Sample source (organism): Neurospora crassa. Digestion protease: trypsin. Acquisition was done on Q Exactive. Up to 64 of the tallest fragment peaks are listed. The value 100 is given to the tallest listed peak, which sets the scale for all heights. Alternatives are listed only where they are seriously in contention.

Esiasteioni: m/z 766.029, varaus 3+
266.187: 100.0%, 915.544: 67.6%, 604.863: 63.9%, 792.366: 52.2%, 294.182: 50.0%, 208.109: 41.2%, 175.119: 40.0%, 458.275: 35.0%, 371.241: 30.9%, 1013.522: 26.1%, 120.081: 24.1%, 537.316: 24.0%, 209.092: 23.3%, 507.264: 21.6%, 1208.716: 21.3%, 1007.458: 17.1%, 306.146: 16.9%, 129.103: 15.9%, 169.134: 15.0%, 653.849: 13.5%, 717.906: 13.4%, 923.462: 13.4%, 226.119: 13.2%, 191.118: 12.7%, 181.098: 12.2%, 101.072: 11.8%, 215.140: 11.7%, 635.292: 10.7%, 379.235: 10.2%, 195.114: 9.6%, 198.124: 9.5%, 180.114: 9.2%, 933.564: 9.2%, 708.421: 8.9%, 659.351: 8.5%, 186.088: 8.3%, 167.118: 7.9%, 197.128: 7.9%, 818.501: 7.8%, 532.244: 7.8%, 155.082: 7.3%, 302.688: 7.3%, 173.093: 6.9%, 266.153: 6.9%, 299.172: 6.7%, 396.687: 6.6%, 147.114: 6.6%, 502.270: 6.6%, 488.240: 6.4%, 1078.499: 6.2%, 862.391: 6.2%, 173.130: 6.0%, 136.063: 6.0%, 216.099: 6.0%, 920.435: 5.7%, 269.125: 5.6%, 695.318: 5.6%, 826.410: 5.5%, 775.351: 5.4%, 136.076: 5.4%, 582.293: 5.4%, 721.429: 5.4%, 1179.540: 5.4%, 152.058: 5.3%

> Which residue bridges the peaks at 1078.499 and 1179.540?
The match is threonine (T): gap 101.041, residue mass 101.048.

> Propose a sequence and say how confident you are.
ANKS(+79.97)PVANLAATASQPYNQDR
P(correct): 0.99

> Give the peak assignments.
  175.119 y1
  532.244 y4
  695.318 y5
  792.366 y6
  396.687 y6²⁺
  920.435 y7
  1007.458 y8
  1078.499 y9
  1179.540 y10
  186.088 b2
  862.391 b8
  488.240 b9²⁺
  775.351 y6-NH3
  101.072 imm. Q
  136.076 imm. Y